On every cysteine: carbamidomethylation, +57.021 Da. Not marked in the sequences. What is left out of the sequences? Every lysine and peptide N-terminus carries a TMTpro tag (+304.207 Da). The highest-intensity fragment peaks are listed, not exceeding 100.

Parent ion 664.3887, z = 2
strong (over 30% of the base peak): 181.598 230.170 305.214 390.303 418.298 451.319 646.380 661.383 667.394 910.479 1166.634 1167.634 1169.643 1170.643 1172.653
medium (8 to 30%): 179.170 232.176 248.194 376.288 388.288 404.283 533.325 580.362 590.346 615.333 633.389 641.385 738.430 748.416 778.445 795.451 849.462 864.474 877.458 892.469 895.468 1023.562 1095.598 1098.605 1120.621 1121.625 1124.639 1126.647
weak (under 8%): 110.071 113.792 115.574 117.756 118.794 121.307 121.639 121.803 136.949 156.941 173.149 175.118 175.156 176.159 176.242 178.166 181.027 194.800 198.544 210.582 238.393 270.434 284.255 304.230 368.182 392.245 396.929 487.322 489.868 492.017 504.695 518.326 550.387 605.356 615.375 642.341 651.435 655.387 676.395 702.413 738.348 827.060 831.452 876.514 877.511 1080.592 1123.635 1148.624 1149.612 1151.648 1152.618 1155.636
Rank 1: IS[Formyl]GASEK (confidence 0.90)
Modified residues: formylation on S2
Calculated monoisotopic mass: 1326.7640 Da
Mass error: -0.9 ppm
Cleavages seen: 6 of 6
Taxon: Mus musculus
Measured neutral mass: 1326.763 Da
Residues whose order the peaks leave open: none
Ion assignments: 451.319 y1, 580.362 y2, 667.394 y3, 738.430 y4, 795.451 y5, 910.479 y6, 418.298 b1, 533.325 b2, 590.346 b3, 661.383 b4, 748.416 b5, 877.458 b6, 892.469 y6-H2O, 390.303 a1, 633.389 a4, 849.462 a6, 655.387 p-H2O²⁺, 305.214 intact tag

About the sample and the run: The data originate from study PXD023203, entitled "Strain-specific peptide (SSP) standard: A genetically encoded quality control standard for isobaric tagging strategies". The material is from Mus musculus. Sample conditions: material: liver; mixed channels: liver from 8 mouse strains (129S1/SvImJ, A/J, C57BL/6J, CAST/EiJ, NOD/ShiLtJ, NZO/HlLtJ, PWK/PhJ, WSB/EiJ). Proteins were subjected to digestion with trypsin. MS/MS on Orbitrap Eclipse, fragmentation by HCD.